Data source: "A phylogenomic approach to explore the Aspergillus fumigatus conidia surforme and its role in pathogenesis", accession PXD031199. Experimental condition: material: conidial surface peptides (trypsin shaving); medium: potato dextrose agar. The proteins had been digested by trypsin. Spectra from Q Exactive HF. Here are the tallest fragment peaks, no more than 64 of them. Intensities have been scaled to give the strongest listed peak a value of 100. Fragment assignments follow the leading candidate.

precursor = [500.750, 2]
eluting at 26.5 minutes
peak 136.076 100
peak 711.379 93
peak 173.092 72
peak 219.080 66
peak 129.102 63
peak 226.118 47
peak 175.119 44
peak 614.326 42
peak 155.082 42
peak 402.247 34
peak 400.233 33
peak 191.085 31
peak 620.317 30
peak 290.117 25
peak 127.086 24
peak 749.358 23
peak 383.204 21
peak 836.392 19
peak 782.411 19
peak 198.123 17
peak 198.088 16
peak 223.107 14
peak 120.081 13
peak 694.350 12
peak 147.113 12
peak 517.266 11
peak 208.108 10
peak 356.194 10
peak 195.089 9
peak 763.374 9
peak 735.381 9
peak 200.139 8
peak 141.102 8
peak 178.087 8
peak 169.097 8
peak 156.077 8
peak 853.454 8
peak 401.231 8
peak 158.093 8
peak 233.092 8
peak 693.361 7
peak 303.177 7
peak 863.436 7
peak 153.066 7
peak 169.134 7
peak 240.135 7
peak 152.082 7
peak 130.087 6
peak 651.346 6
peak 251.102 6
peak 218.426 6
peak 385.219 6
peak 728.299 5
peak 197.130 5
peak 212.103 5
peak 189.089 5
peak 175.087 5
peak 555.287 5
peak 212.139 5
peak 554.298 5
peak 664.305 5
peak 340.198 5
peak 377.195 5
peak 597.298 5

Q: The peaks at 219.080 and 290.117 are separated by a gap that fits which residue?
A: The distance between the peaks is 71.037, which fits the residue mass of alanine (A), 71.037.

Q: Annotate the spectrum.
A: 711.379 [y6], 219.080 [b2], 226.118 [b3-64], 175.119 [y1], 614.326 [y5], 155.082 [b2-64], 402.247 [y3], 191.085 [a2], 290.117 [b3], 782.411 [y7], 694.350 [y6-17], 356.194 [y6(2+)], 853.454 [y8], 158.093 [y1-17], 240.135 [int. AAP], 385.219 [y3-17], 597.298 [y5-17]

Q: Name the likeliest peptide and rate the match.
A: M[+15.9949]AAPPDNLR - 0.99